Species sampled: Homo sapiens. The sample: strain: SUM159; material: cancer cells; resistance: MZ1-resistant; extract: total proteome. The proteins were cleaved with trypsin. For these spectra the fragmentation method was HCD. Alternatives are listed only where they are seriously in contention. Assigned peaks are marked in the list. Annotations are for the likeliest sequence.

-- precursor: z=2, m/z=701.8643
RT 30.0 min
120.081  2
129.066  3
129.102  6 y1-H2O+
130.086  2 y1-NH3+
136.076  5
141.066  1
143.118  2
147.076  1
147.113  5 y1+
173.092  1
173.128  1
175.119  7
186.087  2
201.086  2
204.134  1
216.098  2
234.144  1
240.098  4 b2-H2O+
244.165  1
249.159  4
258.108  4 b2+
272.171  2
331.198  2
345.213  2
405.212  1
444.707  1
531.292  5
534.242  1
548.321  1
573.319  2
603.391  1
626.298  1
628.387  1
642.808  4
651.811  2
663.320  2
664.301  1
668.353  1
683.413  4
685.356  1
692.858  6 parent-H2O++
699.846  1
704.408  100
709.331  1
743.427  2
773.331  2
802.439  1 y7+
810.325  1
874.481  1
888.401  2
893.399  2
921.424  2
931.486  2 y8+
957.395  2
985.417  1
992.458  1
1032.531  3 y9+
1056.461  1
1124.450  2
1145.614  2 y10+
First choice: EQLTEEAREGIK (prob. 0.90)
PTMs: none
Calculated mass: 1401.7100 Da
Explained intensity: 15%
Bond coverage: 5 of 11
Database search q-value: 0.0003
From protein: DnaJ homolog subfamily B member 11 (DNAJB11, Q9UBS4)
Residues: 329-340
Organism: Homo sapiens
Measured neutral mass: 1401.714 Da
Order not shown by the fragments: E1-Q2, E6-I11
Probably co-isolated: GGAEQFM[+15.9949]EETER, 2+, precursor 700.29. Ions: y1+ at 175.119, b3+ at 186.087, y3+ at 405.212, y6+ at 810.325, y7+ at 957.395